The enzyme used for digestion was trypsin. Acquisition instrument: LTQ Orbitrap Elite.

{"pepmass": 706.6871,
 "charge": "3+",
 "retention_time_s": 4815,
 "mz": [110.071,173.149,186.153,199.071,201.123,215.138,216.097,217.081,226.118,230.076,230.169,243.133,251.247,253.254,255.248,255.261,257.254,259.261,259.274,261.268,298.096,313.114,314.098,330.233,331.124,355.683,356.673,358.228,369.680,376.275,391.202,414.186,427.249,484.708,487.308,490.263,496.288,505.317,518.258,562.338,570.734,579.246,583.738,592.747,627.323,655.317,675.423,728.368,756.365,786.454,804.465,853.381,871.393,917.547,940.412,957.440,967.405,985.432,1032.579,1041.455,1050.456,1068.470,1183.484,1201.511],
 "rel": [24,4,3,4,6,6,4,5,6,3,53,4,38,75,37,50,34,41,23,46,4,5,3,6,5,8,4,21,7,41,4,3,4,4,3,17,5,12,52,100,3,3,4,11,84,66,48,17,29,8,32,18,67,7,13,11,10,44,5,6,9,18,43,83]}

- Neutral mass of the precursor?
  2117.039 Da = 3 × (m/z − 1.00728).

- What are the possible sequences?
  [TMT6plex]-QC[Carbamidomethyl]HTDNTDIEIGEK[TMT6plex], confident

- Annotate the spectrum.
  y1 = 376.275; y2 = 505.317; y3 = 562.338; y4 = 675.423; y5 = 804.465; y6 = 917.547; y7 = 1032.579; b1 = 358.228; b2 = 518.258; b3 = 655.317; b4 = 756.365; b5 = 871.393; b6 = 985.432; b8 = 1201.511; y2-H2O = 487.308; y5-H2O = 786.454; b4-H2O++ = 369.680; b5-H2O = 853.381; b6-NH3++ = 484.708; b7-H2O = 1068.470; b8-NH3++ = 592.747; a1 = 330.233; a2 = 490.263; a3 = 627.323; a4 = 728.368; a6 = 957.440; internal TD-H2O = 199.071; internal IE-CO = 215.138; internal NT = 216.097; internal TD = 217.081; internal DN = 230.076; internal IE = 243.133; internal C[Carbamidomethyl]H = 298.096; internal TDN-H2O = 313.114; internal TDN = 331.124; Imm-H = 110.071; whole tag = 230.169

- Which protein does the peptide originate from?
  Nucleolin (MGAL_10B010794, A0A8B6CDF0), residues 232 to 245.

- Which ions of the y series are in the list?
  y1, y2, y3, y4, y5, y6 and y7.

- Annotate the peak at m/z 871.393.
  The peak at m/z 871.393 belongs to b5, i.e. the first 5 residues (QCHTD), charge 1+.